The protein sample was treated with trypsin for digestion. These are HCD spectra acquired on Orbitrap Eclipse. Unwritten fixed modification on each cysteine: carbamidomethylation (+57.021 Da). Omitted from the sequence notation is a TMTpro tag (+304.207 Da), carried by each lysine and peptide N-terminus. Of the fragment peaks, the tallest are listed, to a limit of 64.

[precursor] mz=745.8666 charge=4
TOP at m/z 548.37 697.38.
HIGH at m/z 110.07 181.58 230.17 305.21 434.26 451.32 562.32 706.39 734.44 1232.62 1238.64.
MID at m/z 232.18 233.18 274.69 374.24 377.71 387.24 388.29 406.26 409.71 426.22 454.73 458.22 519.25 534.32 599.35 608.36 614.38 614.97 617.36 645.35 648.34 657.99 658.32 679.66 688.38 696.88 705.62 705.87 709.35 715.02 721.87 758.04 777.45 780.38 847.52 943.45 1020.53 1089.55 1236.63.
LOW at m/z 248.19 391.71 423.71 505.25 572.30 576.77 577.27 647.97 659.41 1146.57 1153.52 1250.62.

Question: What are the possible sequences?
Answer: EQM[Oxidation]HS[Phospho]GEDEKEELGEPK [confident, 99%]

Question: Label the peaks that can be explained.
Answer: {"110.07": "Imm-H", "274.69": "y2^2", "305.21": "tag ion", "406.26": "a1", "423.71": "b4^2", "434.26": "b1", "451.32": "y1", "458.22": "b5-H3PO4^2", "534.32": "a2", "548.37": "y2", "562.32": "b2", "645.35": "b3-CH4SO", "659.41": "y3-H2O", "709.35": "b3", "734.44": "y4", "758.04": "y14^3", "847.52": "y5"}

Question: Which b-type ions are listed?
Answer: b1, b2, b3 and b4.

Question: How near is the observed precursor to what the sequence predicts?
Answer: From the calculated m/z, 745.8661, an error of +0.6 ppm follows.

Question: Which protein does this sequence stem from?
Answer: Uncharacterized protein PF13_0277 (PF13_0277, Q8IDG7), residues 974 to 990.